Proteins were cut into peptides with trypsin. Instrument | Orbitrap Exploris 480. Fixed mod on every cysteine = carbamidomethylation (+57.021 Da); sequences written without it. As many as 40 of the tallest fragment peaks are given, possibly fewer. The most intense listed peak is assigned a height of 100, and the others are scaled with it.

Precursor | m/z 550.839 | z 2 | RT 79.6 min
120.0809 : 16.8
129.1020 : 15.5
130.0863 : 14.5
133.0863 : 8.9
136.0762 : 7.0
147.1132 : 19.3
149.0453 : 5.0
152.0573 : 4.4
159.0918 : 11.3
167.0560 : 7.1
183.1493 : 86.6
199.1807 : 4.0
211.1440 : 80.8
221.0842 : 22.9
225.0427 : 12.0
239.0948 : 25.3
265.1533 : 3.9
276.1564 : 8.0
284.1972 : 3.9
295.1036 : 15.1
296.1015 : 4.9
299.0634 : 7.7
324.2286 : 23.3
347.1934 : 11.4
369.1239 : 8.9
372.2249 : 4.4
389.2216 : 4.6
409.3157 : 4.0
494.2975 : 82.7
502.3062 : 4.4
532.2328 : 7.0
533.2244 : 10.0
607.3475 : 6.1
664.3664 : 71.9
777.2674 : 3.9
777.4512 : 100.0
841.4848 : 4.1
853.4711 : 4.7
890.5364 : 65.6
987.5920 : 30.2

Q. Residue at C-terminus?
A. The residue is lysine (K).

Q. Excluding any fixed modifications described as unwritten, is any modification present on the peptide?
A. No modification to report.

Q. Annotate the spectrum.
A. 147.1132 = y1, 276.1564 = y2, 347.1934 = y3, 607.3475 = y5, 664.3664 = y6, 777.4512 = y7, 890.5364 = y8, 987.5920 = y9, 494.2975 = y9^2, 211.1440 = b2, 324.2286 = b3, 129.1020 = y1-H2O, 130.0863 = y1-NH3, 183.1493 = a2, 284.1972 = internal LLG, 389.2216 = internal GLFA, 120.0809 = imm F

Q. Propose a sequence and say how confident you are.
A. LPLLGLFAEK 99%

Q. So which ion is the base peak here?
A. Peak at m/z 777.4512, assigned y7: the last 7 residues (LGLFAEK), charge 1+.

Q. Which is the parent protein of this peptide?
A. Alkaline phosphatase (AO090120000280, Q2U6D9, Aspergillus oryzae), residues 289 to 298.

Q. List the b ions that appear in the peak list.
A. b2 and b3.